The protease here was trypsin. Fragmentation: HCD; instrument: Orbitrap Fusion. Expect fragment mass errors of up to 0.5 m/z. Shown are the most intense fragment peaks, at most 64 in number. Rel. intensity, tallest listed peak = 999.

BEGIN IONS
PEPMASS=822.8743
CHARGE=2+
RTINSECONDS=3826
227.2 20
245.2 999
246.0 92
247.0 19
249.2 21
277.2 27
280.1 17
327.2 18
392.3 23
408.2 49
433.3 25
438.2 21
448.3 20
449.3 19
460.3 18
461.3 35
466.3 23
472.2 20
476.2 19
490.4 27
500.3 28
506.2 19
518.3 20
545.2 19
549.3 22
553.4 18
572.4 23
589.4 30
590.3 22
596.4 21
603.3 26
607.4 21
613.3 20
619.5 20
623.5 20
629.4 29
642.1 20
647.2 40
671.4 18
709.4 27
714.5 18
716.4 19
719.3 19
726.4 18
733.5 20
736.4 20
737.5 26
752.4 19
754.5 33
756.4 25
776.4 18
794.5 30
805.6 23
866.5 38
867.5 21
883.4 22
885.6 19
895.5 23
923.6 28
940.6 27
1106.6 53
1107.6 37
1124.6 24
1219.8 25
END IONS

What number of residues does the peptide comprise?
Number of residues: 14.

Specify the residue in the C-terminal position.
E = glutamate.

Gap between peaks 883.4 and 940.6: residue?
The two peaks differ by 57.2; this matches glycine (G), residue mass 57.0.

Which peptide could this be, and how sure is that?
1. YLDNTFEGPSLYPE (0.99)

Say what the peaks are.
y2 at 245.2, y3 at 408.2, b2 at 277.2, b3 at 392.3, b5 at 607.4, b6 at 754.5, b7 at 883.4, b8 at 940.6, b10 at 1124.6, y2-H2O at 227.2, b5-H2O at 589.4, b6-H2O at 736.4, b6-NH3 at 737.5, b7-NH3 at 866.5, b10-H2O at 1106.6, a2 at 249.2, b7-NH3 M+1 at 867.5

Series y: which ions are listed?
y2 and y3.

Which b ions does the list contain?
b2, b3, b5, b6, b7, b8 and b10.

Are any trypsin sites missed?
No, none.